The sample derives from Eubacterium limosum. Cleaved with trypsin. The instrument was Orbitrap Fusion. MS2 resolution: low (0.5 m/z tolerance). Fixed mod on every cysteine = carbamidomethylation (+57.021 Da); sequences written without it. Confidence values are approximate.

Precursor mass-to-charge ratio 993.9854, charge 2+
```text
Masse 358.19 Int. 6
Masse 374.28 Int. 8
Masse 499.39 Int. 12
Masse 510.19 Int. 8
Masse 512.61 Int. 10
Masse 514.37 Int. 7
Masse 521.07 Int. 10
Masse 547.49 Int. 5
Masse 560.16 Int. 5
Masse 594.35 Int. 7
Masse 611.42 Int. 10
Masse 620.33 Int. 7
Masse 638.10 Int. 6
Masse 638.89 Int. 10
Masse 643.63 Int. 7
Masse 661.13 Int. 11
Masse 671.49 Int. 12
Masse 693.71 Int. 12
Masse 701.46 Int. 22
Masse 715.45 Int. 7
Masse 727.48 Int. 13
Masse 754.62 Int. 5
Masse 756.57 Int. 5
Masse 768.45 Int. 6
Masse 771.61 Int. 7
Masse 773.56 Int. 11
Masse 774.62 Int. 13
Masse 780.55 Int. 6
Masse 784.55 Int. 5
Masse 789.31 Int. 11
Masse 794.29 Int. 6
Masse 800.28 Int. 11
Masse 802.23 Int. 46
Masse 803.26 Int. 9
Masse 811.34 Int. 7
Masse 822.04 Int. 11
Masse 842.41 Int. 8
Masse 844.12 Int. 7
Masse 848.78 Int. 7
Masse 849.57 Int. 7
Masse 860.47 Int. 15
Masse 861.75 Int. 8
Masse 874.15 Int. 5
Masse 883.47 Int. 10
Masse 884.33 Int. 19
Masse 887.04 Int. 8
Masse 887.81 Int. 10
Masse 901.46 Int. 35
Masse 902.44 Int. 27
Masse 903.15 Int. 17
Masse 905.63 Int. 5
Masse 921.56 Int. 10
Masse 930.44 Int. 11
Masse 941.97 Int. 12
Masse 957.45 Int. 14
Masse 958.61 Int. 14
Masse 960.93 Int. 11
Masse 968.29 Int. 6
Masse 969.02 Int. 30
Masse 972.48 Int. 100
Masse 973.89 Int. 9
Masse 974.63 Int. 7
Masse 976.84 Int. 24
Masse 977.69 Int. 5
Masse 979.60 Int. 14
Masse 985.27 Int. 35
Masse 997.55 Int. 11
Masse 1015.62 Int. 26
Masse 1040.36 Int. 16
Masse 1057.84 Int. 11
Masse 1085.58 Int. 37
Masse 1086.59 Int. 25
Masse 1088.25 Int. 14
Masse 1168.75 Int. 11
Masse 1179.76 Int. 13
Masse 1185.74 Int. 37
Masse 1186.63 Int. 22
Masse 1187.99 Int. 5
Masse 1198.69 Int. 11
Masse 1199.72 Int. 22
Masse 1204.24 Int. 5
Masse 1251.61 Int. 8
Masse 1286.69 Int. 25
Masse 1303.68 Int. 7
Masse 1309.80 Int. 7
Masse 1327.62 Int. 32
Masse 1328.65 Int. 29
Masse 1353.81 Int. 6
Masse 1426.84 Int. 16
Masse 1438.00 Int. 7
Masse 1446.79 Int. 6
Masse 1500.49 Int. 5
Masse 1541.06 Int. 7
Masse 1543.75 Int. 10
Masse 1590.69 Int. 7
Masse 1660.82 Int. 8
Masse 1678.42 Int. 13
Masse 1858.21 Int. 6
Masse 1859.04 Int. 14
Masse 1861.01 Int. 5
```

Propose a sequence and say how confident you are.
  KGTCNVELIAVTCGSSYK 99%

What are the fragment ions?
y(6) 701.46
y(7) +T 802.23
y(8) +V 901.46
y(9) +A 972.48
y(10) +I 1085.58
y(11) +L 1198.69
y(12) +E 1327.62
y(13) +V 1426.84
y(17) 1859.04
b(7) 789.31
b(9) +LI 1015.62
b(11) +AV 1185.74
b(12) +T 1286.69
b(13) +C 1446.79
b(15) +GS 1590.69
y(8)-H2O 883.47
y(12)-H2O 1309.80
b(9)-H2O 997.55
b(11)-NH3 1168.75
b(16)-NH3 1660.82
b(8)-H2O or y(8)-NH3 884.33
prec-H2O 2+ 985.27
y(7) iso1 803.26
b(11) iso1 1186.63
y(12) iso1 1328.65

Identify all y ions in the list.
y6, y7, y8, y9, y10, y11, y12, y13 and y17.